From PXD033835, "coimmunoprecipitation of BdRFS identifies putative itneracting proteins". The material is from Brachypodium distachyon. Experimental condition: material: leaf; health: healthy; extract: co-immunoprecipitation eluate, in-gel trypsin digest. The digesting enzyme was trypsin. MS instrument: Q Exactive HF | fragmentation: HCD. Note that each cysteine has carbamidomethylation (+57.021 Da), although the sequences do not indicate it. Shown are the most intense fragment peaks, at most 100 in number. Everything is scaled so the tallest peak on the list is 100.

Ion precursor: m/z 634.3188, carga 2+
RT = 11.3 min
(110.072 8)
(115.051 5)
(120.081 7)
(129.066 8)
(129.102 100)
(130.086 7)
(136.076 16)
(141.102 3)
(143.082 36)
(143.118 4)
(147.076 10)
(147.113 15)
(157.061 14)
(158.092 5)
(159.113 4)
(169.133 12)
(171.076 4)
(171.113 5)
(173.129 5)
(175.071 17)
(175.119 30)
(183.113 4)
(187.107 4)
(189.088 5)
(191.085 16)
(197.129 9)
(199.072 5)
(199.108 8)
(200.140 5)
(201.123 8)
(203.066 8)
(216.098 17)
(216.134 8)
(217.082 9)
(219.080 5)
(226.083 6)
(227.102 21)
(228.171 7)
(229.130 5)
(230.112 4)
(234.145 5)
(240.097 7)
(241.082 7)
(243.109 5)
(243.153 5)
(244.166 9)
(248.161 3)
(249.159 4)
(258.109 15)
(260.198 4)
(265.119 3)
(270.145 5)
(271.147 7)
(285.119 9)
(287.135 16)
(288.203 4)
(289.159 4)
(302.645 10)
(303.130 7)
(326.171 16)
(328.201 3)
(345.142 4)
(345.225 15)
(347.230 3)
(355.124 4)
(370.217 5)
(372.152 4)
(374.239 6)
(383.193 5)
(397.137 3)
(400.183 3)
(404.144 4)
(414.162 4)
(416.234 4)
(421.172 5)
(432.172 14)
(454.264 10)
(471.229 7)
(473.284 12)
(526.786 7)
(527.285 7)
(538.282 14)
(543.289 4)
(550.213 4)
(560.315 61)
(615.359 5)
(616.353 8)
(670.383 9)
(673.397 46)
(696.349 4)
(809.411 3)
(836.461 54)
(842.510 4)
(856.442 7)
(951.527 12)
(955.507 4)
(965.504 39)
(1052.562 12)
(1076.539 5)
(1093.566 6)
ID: SSQEYISQGLR
Est. probability: 0.99
Chemical formula: C53H86N16O20 | Error: +2.1 ppm | Share of listed intensity explained: 38% | Protein: Ribulose bisphosphate carboxylase/oxygenase activase, chloroplastic (LOC100836073, I1IJ15) | Protein positions: 101-111 | Protein's organism: Brachypodium distachyon
Annotation: 175.119 is y1, 288.203 is y2, 345.225 is y3, 473.284 is y4, 560.315 is y5, 673.397 is y6, 836.461 is y7, 965.504 is y8, 1093.566 is y9, 175.071 is b2, 303.130 is b3, 432.172 is b4, 158.092 is y1-NH3, 328.201 is y3-NH3, 543.289 is y5-NH3, 1076.539 is y9-NH3, 538.282 is y9-H2O++, 157.061 is b2-H2O, 285.119 is b3-H2O, 414.162 is b4-H2O, 147.076 is a2, 345.142 is int. SQE, 421.172 is int. QEY, 136.076 is immonium Y